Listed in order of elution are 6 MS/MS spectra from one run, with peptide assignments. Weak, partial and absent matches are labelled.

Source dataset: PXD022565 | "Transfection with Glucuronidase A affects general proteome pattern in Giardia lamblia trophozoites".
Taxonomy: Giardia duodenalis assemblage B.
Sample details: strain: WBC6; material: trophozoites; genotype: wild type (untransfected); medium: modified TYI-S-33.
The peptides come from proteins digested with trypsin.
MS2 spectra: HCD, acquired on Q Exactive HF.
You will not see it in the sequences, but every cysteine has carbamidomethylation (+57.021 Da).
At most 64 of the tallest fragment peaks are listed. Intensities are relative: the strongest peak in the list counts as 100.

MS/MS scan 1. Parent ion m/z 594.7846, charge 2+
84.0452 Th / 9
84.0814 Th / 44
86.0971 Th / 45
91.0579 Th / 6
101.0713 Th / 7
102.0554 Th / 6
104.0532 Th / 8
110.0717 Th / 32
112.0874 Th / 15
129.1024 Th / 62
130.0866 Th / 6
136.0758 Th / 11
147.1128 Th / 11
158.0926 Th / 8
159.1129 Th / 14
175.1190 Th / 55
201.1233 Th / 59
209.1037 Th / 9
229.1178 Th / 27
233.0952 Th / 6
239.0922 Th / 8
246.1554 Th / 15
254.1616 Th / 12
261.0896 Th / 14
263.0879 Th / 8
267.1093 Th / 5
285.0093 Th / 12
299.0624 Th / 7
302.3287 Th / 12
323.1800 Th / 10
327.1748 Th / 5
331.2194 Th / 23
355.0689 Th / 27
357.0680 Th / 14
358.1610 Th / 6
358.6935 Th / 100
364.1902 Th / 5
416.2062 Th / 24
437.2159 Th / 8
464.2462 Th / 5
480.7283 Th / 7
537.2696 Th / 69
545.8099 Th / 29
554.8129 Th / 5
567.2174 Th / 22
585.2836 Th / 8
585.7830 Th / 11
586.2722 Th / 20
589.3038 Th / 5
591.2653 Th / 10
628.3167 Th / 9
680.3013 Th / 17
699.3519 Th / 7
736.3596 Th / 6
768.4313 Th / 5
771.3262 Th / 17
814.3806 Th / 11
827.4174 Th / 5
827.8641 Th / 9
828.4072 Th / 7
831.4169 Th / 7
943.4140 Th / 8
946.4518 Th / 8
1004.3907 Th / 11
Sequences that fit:
1. DLEDAANERR, confident
PTMs: none | Monoisotopic mass: 1187.5531 Da
Identified fragments: y1 175.1190, y2 331.2194, y6^2 358.6935, y7^2 416.2062, y8^2 480.7283, y9^2 537.2696, b2 229.1178, b3 358.1610, y1-NH3 158.0926, y5-NH3 628.3167, y6-NH3 699.3519, y7-NH3 814.3806, y8-NH3 943.4140, a2 201.1233, p-H2O^2 585.7830, p-NH3^2 586.2722, imm. E-H2O 84.0452, imm. L/I 86.0971, imm. E 102.0554, imm. R-NH3 112.0874

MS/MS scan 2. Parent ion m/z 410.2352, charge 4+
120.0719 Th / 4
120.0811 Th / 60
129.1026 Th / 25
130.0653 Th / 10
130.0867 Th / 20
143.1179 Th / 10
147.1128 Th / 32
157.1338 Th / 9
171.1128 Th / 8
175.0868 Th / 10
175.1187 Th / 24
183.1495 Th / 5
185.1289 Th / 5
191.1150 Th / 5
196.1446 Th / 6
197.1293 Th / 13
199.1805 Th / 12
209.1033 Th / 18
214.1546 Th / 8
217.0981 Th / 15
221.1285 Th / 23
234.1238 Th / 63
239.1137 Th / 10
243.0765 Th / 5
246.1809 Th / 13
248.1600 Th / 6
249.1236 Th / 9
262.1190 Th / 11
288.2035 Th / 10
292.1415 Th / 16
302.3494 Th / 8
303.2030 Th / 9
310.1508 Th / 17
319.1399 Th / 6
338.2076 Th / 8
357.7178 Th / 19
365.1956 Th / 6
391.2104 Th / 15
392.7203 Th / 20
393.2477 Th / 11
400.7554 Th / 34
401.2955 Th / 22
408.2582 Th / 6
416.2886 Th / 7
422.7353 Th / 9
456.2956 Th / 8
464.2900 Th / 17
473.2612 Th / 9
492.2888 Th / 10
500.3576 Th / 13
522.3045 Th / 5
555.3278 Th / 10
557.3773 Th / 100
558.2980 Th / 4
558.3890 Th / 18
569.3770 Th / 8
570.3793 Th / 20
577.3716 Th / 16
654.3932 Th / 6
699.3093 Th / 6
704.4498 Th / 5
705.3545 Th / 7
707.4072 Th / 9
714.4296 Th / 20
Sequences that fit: no confident match

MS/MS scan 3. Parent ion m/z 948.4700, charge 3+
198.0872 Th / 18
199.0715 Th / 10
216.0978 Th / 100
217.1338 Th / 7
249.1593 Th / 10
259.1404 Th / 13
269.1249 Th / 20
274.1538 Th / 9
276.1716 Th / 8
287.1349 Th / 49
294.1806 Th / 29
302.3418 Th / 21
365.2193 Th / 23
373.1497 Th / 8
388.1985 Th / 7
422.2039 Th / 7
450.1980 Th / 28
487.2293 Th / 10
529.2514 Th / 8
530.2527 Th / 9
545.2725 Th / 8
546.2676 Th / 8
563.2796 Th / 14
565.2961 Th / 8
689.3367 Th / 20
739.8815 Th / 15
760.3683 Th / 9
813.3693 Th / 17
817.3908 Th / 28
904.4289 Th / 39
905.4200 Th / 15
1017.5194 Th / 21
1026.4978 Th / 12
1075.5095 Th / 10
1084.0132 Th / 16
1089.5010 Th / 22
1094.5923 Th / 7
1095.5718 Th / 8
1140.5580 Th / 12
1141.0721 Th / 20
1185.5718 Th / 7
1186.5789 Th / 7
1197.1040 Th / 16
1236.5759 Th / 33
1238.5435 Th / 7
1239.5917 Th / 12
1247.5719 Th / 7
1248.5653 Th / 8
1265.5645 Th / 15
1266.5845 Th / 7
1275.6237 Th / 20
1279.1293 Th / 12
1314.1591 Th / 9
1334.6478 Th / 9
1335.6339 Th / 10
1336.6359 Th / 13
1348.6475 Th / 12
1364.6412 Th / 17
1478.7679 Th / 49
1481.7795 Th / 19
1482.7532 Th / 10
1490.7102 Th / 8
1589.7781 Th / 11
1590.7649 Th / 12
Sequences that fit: no confident match

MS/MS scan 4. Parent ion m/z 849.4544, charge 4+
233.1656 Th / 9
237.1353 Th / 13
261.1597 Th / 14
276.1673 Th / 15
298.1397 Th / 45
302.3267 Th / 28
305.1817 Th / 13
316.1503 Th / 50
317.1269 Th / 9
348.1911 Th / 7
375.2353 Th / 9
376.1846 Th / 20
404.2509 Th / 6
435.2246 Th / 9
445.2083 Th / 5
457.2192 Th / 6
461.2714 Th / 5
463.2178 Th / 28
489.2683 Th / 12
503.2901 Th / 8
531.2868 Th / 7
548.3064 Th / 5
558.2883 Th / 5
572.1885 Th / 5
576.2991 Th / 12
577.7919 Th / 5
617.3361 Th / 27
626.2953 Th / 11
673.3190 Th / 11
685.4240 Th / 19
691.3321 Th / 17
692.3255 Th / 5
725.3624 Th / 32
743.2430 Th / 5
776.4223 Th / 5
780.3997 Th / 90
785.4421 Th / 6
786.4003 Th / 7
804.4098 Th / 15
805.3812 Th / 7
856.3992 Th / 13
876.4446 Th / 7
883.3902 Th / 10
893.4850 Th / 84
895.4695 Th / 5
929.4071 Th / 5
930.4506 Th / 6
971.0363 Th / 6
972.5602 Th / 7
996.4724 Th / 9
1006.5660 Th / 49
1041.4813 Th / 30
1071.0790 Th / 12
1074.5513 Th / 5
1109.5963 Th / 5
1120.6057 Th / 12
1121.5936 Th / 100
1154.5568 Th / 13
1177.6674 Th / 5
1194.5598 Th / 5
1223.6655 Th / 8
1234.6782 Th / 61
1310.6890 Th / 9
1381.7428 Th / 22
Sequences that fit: unassigned

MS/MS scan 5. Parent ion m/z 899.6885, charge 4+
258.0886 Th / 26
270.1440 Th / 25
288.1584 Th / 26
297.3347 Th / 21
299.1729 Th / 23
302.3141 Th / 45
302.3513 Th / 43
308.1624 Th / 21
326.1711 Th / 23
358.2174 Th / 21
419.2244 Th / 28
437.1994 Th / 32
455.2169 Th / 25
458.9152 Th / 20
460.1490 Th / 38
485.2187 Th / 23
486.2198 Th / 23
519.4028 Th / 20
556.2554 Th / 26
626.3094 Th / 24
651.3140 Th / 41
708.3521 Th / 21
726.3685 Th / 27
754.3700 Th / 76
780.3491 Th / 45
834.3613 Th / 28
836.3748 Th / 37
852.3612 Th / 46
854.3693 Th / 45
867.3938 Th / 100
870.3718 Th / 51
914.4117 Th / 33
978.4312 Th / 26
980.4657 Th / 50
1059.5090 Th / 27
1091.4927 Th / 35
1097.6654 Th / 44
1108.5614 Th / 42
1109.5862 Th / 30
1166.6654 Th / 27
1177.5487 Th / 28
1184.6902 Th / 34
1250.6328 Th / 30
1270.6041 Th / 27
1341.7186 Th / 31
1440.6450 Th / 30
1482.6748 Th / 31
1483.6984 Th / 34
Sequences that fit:
1. LMHMLQPSCDINPEVFTLTFIQLSETMGGASK, probable
PTMs: only the fixed ones | Monoisotopic mass: 3594.7231 Da
Identified fragments: y5 419.2244, y7 651.3140, y8 780.3491, y9 867.3938, y10 980.4657, b5 626.3094, b6 754.3700, b12 1440.6450, y3-NH3 288.1584, y11-NH3 1091.4927, y14-H2O^2 726.3685, internal PEV 326.1711, internal PSCD 460.1490

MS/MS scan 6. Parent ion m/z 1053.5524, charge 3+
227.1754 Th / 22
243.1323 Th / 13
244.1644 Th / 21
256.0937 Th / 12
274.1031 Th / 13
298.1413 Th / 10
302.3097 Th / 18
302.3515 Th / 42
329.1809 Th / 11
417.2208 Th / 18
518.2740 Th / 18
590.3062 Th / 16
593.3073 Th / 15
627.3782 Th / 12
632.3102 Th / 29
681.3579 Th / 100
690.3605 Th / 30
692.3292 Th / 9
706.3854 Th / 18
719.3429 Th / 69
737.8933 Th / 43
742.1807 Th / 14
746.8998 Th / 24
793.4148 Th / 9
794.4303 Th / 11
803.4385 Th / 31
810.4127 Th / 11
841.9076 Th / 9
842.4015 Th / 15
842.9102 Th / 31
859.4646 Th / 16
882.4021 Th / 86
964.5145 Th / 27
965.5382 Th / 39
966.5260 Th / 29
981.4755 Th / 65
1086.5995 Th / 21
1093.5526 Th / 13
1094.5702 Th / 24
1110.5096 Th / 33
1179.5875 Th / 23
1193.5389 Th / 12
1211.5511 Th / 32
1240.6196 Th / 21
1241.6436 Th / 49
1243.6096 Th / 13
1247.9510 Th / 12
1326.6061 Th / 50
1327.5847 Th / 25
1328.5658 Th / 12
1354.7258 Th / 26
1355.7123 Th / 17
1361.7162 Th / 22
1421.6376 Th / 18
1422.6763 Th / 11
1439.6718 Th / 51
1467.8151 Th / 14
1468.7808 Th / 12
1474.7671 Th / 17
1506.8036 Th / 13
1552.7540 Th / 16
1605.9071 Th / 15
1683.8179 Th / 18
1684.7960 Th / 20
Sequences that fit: no peptide assigned